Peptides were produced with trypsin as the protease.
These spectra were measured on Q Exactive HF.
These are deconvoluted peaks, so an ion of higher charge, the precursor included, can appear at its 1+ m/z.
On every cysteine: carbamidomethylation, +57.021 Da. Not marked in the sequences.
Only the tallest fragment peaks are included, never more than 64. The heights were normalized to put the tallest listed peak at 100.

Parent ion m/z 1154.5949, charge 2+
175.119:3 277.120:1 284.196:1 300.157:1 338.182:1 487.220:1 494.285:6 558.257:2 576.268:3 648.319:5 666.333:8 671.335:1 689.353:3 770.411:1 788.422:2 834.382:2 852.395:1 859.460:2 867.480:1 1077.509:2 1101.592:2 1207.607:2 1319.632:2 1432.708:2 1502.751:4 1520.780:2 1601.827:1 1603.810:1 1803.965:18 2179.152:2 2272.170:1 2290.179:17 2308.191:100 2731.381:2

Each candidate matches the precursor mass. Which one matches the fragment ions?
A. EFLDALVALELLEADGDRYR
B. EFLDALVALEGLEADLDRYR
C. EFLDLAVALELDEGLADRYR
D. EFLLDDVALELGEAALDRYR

Best fit: A
Matched fragment ions of the b and y series: 15 for A, 13 for B, 12 for C and 6 for D.

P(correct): 0.99
Matched peaks:
ion	m/z
y1	175.119
b2	277.120
internal ALV	284.196
internal LDA	300.157
y2	338.182
b4-H2O	487.220
y3	494.285
b5-H2O	558.257
b5	576.268
y5-H2O	648.319
y5	666.333
b6-H2O	671.335
b6	689.353
b7-H2O	770.411
b7	788.422
y7-H2O	834.382
y7	852.395
b8	859.460
y9-NH3	1077.509
b10	1101.592
y10	1207.607
y11-NH3	1319.632
y12-NH3	1432.708
y13-H2O	1502.751
y13	1520.780
y14-H2O	1601.827
y16	1803.965
y19	2179.152
p	2308.191